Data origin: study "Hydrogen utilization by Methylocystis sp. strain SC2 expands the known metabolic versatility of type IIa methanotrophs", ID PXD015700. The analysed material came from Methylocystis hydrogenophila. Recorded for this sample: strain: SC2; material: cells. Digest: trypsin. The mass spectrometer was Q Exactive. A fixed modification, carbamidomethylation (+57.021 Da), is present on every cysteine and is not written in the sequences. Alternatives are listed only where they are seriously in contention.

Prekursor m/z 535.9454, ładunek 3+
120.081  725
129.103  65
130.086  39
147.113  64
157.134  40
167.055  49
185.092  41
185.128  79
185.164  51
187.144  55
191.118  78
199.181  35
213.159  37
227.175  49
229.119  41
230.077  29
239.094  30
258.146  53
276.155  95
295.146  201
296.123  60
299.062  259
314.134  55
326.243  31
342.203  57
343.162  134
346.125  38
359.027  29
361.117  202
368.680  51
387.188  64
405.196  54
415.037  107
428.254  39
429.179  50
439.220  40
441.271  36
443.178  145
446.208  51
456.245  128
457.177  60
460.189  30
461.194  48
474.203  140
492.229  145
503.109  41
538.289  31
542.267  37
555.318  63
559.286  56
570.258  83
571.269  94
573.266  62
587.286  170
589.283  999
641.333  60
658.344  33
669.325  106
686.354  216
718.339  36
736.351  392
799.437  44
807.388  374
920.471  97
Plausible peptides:
#1 MNDLLVIAFPSEEK (very strong)
Mods: none
Chemical formula: C72H116N16O23S
Theoretical neutral mass: 1604.8120 Da
Error: +1.5 ppm
Backbone bonds with an ion: 11 of 13
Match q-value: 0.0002
Neutral mass: 1604.814 Da
Residues whose order the peaks leave open: M1-D3
Interpreted peaks: imm. F = 120.08 | y1-H2O = 129.10 | y1-NH3 = 130.09 | y1 = 147.11 | int(IA-CO) = 157.13 | int(PS) = 185.09 | int(IA) = 185.13 | int(LV-CO) = 185.16 | int(LL-CO) = 199.18 | int(LV) = 213.16 | int(LL) = 227.18 | int(DL) = 229.12 | int(ND) = 230.08 | y2-H2O = 258.15 | y2 = 276.16 | y5++ = 295.15 | int(PSE-H2O) = 296.12 | int(PSE) = 314.13 | int(LLV) = 326.24 | int(DLL) = 342.20 | int(NDL) = 343.16 | int(SEE) = 346.13 | b3 = 361.12 | y6++ = 368.68 | y3-H2O = 387.19 | y3 = 405.20 | int(DLLV) = 441.27 | int(PSEE) = 443.18 | a4 = 446.21 | int(NDLL) = 456.25 | b4-NH3 = 457.18 | b4 = 474.20 | y4 = 492.23 | b5-NH3 = 570.26 | y5-H2O = 571.27 | b5 = 587.29 | y5 = 589.28 | b6-NH3 = 669.33 | b6 = 686.35 | y6-H2O = 718.34 | y6 = 736.35 | b7 = 799.44 | y7 = 807.39 | y8 = 920.47